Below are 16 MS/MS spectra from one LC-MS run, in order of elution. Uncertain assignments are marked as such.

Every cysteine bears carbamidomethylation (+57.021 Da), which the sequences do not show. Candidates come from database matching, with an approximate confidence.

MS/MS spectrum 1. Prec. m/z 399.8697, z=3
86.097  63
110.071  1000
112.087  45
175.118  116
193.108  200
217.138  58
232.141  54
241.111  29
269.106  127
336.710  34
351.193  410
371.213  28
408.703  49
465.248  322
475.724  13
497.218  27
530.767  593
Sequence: HMLDNAQGRR
Confidence: very strong
Modifications: none | Chemical formula: C47H80N20O15S
Matched peaks: 86.097: immonium L/I; 110.071: immonium H; 112.087: immonium R-17; 175.118: y1; 241.111: a2; 269.106: b2; 351.193: y6(2+); 371.213: y3-17; 408.703: y7(2+); 465.248: y8(2+); 497.218: b4; 530.767: y9(2+)

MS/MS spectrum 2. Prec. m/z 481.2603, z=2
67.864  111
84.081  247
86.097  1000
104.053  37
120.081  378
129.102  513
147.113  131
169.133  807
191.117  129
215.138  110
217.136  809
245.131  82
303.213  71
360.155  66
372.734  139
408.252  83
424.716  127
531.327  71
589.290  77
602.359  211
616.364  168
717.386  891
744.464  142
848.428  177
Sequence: LMDAIDRK
Confidence: very strong
Modifications: none | Chemical formula: C40H72N12O13S
Matched peaks: 84.081: immonium K-17; 86.097: immonium L/I; 104.053: immonium M; 129.102: y1-18; 147.113: y1; 217.136: a2; 245.131: b2; 303.213: y2; 360.155: b3; 424.716: y7(2+); 531.327: y4; 602.359: y5; 717.386: y6; 848.428: y7

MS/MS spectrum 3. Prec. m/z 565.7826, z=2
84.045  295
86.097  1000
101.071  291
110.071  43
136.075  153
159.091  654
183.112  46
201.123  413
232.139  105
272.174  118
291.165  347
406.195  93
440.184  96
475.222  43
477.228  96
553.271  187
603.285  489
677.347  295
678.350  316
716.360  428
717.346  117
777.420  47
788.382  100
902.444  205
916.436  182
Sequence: EVWIQQDGR
Confidence: very strong
Modifications: none | Chemical formula: C49H75N15O16
Matched peaks: 84.045: immonium E-18; 86.097: immonium L/I; 101.071: immonium Q; 159.091: immonium W; 201.123: a2; 232.139: y2; 475.222: y4; 603.285: y5; 716.360: y6; 902.444: y7
Probably co-isolated: SSQHIYAQVISADGSK, charge 3, m/z 564.28; its peaks: 291.165: y3; 440.184: b4; 477.228: y5; 553.271: b5

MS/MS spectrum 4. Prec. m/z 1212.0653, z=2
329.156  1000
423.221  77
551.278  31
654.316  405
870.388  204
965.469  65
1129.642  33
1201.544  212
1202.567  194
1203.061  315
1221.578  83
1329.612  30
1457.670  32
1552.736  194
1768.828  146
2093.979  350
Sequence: RGDPLDTDTMVGAQASQQQFEK via the M+1 peak
Confidence: strong
Modifications: none | Chemical formula: C100H160N30O38S
Matched peaks: 329.156: b3; 423.221: y3; 551.278: y4; 654.316: b6; 870.388: b8; 965.469: y8; 1201.544: b11; 1202.567: precursor-18(2+); 1203.061: precursor-17(2+); 1221.578: y11; 1329.612: b13; 1457.670: b14; 1552.736: y14; 1768.828: y16; 2093.979: y19

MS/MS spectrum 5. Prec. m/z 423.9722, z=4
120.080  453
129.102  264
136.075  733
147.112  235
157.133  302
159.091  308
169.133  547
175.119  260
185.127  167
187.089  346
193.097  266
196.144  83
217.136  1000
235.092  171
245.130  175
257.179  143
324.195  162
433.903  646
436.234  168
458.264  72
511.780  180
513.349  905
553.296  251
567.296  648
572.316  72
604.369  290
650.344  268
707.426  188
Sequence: IMMPPTWEGHPLRK
Confidence: strong
Modifications: none | Chemical formula: C77H121N21O18S2
Matched peaks: 129.102: y1-18; 147.112: y1; 159.091: immonium W; 217.136: a2; 245.130: b2; 257.179: y4(2+); 511.780: y8(2+); 513.349: y4; 553.296: y9-18(2+); 650.344: y11-18(2+); 707.426: y6

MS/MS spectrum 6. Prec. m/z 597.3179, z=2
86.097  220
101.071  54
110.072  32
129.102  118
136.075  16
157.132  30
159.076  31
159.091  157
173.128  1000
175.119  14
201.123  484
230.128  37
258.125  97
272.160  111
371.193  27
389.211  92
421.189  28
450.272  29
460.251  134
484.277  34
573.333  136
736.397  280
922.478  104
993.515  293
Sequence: TVAWYLANQK
Confidence: very strong
Modifications: none | Chemical formula: C56H84N14O15
Matched peaks: 86.097: immonium L/I; 101.071: immonium Q; 129.102: y1-18; 136.075: immonium Y; 159.091: immonium W; 173.128: a2; 201.123: b2; 230.128: internal AW-28; 258.125: internal AW; 272.160: b3; 389.211: y3; 421.189: internal AWY; 460.251: y4; 573.333: y5; 736.397: y6; 922.478: y7; 993.515: y8

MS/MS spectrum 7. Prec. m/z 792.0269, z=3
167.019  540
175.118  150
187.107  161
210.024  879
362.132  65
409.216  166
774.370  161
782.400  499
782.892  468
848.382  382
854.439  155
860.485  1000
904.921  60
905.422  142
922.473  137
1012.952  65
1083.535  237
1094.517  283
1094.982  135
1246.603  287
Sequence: SVYSEINDGYYTNSDYKVTR
Confidence: strong
Modifications: none | Chemical formula: C104H152N26O38
Matched peaks: 175.118: y1; 187.107: b2; 848.382: y14(2+); 904.921: y15(2+); 1012.952: y17(2+); 1083.535: y9; 1246.603: y10

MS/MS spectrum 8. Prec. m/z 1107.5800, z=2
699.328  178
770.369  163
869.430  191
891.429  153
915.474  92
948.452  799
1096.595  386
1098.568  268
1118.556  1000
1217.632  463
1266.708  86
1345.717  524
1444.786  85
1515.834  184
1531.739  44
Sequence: ALAEAGADAVKVGIGPGSICTTR
Confidence: strong
Modifications: only the fixed ones | Chemical formula: C93H160N28O32S
Matched peaks: 699.328: b8; 770.369: b9; 869.430: b10; 891.429: y8; 915.474: y19(2+); 948.452: y9; 1096.595: b12; 1098.568: precursor-18(2+); 1118.556: y11; 1217.632: y12; 1266.708: b14; 1345.717: y13; 1444.786: y14; 1515.834: y15

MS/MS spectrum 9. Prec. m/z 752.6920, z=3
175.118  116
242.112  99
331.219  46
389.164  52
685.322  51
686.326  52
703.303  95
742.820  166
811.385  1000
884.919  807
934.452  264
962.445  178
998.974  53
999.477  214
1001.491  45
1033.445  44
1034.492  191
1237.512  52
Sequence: TSAEVFPAQFGPGYTEQDRR
Confidence: strong
Modifications: none | Chemical formula: C99H146N28O33
Matched peaks: 175.118: y1; 242.112: b3-18; 331.219: y2; 389.164: b4; 811.385: y14(2+); 884.919: y15(2+); 934.452: y16(2+); 998.974: y17(2+); 1034.492: y18(2+)

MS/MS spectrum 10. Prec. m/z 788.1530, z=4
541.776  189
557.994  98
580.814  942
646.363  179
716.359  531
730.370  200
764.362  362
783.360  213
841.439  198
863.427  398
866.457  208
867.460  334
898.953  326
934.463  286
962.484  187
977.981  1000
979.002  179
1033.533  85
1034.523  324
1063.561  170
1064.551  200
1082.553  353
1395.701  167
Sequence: ESGGDNKLPLAISADGKTPHQAVVTAMDAAGK
Confidence: strong
Modifications: none | Chemical formula: C133H221N39O47S
Matched peaks: 541.776: b11(2+); 764.362: y8; 783.360: b8-18; 841.439: y17(2+); 863.427: y9; 898.953: y18(2+); 934.463: y19(2+); 962.484: y10; 977.981: y20(2+); 1033.533: y11; 1034.523: y21(2+); 1064.551: b11-18; 1082.553: b11; 1395.701: y14

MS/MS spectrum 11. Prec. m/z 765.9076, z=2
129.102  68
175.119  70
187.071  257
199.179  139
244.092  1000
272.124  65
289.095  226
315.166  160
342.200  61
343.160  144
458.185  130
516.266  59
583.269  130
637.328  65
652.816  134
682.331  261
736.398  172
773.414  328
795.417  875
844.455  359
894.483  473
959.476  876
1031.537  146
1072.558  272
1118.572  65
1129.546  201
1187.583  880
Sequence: LLDASHVIVFCTR
Confidence: moderate
Could also be: ILDASHVIVFCTR - very weak
Leucine and isoleucine cannot be told apart here.
Matched peaks for the leading candidate: 175.119: y1; 199.179: a2; 342.200: b3; 516.266: y8(2+); 583.269: y4; 637.328: b6; 652.816: y11(2+); 682.331: y5; 736.398: b7; 795.417: y6; 894.483: y7; 1031.537: y8; 1118.572: y9

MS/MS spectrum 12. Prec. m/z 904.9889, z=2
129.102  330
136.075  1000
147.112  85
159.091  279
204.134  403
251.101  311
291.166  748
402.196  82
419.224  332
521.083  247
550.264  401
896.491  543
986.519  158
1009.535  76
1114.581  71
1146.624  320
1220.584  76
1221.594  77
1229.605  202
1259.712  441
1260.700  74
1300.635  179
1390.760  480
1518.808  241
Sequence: RSLQNIALSYLMQSGK
Confidence: strong
Modifications: none | Chemical formula: C78H133N23O24S
Matched peaks: 129.102: y1-18; 136.075: immonium Y; 147.112: y1; 204.134: y2; 251.101: internal SY; 291.166: y3; 402.196: y4-17; 419.224: y4; 550.264: y5; 1146.624: b10; 1259.712: b11; 1390.760: b12; 1518.808: b13

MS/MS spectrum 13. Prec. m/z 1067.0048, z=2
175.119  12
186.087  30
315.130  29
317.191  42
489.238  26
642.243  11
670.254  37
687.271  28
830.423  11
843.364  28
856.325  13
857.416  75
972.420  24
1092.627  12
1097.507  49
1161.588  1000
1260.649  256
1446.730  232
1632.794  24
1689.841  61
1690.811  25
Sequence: NAEEGWWVPAYVIEGDAAR
Confidence: very strong
Modifications: none | Chemical formula: C97H137N25O30
Matched peaks: 175.119: y1; 186.087: b2; 315.130: b3; 317.191: y3; 489.238: y5; 670.254: b6-17; 687.271: b6; 830.423: y8; 856.325: b7-17; 972.420: b8; 1161.588: y11; 1260.649: y12; 1446.730: y13; 1632.794: y14; 1689.841: y15

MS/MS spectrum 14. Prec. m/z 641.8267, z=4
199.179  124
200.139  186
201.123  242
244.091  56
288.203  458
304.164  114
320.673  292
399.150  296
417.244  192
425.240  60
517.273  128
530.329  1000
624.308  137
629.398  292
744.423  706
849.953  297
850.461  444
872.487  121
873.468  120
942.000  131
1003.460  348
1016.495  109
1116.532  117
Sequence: AALWLEGRESGLYDMQDVLELR
Confidence: strong
Modifications: none | Chemical formula: C113H178N30O36S
Matched peaks: 244.091: internal QD; 288.203: y2; 417.244: y3; 530.329: y4; 629.398: y5; 744.423: y6; 872.487: y7

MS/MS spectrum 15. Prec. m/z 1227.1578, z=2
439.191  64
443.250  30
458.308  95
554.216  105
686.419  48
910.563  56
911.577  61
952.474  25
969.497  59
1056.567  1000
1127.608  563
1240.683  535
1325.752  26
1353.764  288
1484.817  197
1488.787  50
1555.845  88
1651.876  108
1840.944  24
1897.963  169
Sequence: SILELGGNNAMILAPSADLDLAVR
Confidence: strong
Modifications: none | Chemical formula: C106H181N29O35S
Matched peaks: 443.250: b4; 458.308: y4; 686.419: y6; 952.474: b10-17; 969.497: b10; 1056.567: y10; 1127.608: y11; 1240.683: y12; 1353.764: y13; 1484.817: y14; 1555.845: y15; 1651.876: y16-18; 1840.944: y18; 1897.963: y19

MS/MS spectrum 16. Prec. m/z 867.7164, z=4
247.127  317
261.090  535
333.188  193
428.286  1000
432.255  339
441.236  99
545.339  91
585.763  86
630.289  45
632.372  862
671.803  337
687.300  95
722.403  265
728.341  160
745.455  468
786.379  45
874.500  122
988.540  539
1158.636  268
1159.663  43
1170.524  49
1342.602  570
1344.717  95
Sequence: EMLPVVNKPLIQYGVEEALDAGLNEISIVTGR
Confidence: strong
Modifications: none | Chemical formula: C154H255N39O49S
Matched peaks: 261.090: b2; 333.188: y3; 432.255: y4; 545.339: y5; 632.372: y6; 745.455: y7; 874.500: y8; 988.540: y9; 1158.636: y11; 1344.717: y13

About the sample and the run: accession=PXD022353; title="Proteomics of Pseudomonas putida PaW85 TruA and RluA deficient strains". Sample: Pseudomonas putida KT2440. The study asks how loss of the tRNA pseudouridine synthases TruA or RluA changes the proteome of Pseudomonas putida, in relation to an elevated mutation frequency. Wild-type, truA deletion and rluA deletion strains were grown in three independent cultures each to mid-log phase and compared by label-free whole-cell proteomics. Digestion was done with trypsin. Tandem mass spectra were obtained on LTQ Orbitrap XL.